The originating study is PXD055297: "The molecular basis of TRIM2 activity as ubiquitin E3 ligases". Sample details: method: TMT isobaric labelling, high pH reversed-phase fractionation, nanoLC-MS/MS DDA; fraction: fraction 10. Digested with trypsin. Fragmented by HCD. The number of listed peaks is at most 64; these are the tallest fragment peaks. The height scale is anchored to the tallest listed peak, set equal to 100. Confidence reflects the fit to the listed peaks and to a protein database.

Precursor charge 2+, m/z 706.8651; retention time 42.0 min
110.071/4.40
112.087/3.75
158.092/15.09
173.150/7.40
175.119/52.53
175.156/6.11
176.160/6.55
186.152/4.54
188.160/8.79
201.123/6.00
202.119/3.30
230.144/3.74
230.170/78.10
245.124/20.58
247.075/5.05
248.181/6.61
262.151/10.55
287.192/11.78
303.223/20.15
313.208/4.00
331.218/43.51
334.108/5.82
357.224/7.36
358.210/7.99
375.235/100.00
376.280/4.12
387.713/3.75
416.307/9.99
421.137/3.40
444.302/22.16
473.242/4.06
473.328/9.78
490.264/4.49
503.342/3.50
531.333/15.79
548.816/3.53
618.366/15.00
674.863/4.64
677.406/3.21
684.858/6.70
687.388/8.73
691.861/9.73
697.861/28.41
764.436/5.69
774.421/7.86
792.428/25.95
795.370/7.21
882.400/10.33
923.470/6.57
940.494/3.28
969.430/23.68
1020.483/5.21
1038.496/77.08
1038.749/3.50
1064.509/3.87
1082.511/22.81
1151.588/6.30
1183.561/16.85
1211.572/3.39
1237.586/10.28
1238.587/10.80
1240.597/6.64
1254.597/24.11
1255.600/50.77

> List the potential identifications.
(tmt)-TLSSSSMDLSR (99%)

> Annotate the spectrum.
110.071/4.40 ?
112.087/3.75 imm(R-17)
158.092/15.09 y_1-17
173.150/7.40 ?
175.119/52.53 y_1
175.156/6.11 ?
176.160/6.55 ?
186.152/4.54 ?
188.160/8.79 ?
201.123/6.00 int LS
202.119/3.30 ?
230.144/3.74 ?
230.170/78.10 intact tag
245.124/20.58 y_2-17
247.075/5.05 int MD
248.181/6.61 ?
262.151/10.55 y_2
287.192/11.78 ?
303.223/20.15 a_1
313.208/4.00 ?
331.218/43.51 b_1
334.108/5.82 int SMD
357.224/7.36 y_3-18
358.210/7.99 y_3-17
375.235/100.00 y_3
376.280/4.12 ?
387.713/3.75 ?
416.307/9.99 a_2
421.137/3.40 int SSMD
444.302/22.16 b_2
473.242/4.06 ?
473.328/9.78 ?
490.264/4.49 y_4
503.342/3.50 a_3
531.333/15.79 b_3
548.816/3.53 ?
618.366/15.00 b_4
674.863/4.64 ?
677.406/3.21 ?
684.858/6.70 ?
687.388/8.73 b_5-18
691.861/9.73 ?
697.861/28.41 precursor-18(2+)
764.436/5.69 a_6
774.421/7.86 b_6-18
792.428/25.95 b_6
795.370/7.21 y_7
882.400/10.33 y_8
923.470/6.57 b_7
940.494/3.28 ?
969.430/23.68 y_9
1020.483/5.21 b_8-18
1038.496/77.08 b_8
1038.749/3.50 ?
1064.509/3.87 y_10-18
1082.511/22.81 y_10
1151.588/6.30 b_9
1183.561/16.85 ?
1211.572/3.39 ?
1237.586/10.28 ?
1238.587/10.80 ?
1240.597/6.64 ?
1254.597/24.11 ?
1255.600/50.77 ?

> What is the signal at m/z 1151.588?
That's b_9 at m/z 1151.588, in other words the first 9 residues (TLSSSSMDL), charge 1+.

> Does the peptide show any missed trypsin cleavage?
Count: 0.

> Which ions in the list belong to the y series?
y1, y2, y3, y4, y7, y8, y9 and y10.

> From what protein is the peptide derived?
Kinesin light chain 2 (KLC2, Q9H0B6, Homo sapiens), residues 606 to 616; it is shared, with other genes numbering 1.